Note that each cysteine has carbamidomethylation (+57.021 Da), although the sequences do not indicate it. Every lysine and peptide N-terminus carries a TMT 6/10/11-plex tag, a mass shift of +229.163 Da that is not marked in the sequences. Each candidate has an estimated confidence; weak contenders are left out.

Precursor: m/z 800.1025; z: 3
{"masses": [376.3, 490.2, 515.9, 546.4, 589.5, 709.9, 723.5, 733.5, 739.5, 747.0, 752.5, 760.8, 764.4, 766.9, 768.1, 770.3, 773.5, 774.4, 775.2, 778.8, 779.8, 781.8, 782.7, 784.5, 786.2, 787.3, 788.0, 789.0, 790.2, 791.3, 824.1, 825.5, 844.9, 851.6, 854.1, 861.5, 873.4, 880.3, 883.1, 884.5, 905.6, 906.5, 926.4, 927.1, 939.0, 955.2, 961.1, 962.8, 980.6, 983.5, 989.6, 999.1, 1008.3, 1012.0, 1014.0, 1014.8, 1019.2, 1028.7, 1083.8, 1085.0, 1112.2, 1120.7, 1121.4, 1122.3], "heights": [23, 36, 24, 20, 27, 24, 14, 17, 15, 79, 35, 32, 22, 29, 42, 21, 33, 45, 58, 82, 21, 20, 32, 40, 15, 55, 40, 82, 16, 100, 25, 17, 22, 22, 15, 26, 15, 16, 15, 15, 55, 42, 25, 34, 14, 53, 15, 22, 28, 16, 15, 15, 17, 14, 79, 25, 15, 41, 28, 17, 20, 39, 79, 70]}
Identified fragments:
- 376.3: y1
- 490.2: y3
- 589.5: y4
- 709.9: b10++
- 747.0: y11++
- 752.5: y5
- 774.4: b11++
- 791.3: b5
- 824.1: b12++
- 851.6: y6
- 905.6: b13++
- 955.2: b14++
- 980.6: y7
- 983.5: b15++
- 1012.0: b16++
- 1028.7: y16++
Peptide: LYLGDDRNIEEVYVGGK, probability 99%
Modified residues: only the fixed ones
Calculated mass: 2397.2946 Da
Error: -3.7 ppm
Share of listed intensity explained: 30%
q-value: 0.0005
Source protein: Guanine deaminase (Gda, Q9WTT6)
Residues: 429-445
Stretches of unproven order: Y2-D5, R7-E10

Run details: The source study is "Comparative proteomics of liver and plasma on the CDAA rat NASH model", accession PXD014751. The specimen is from Rattus norvegicus. Recorded for this sample: strain: Han Wistar (RjHan:WI); time: 12 weeks on diet; diet: CDAA and CSAA animals mixed in one TMT plex. The proteins had been digested by trypsin. Instrument used: Orbitrap Fusion Lumos. Fragmentation used: CID. Fragment m/z values are accurate only to about 0.5.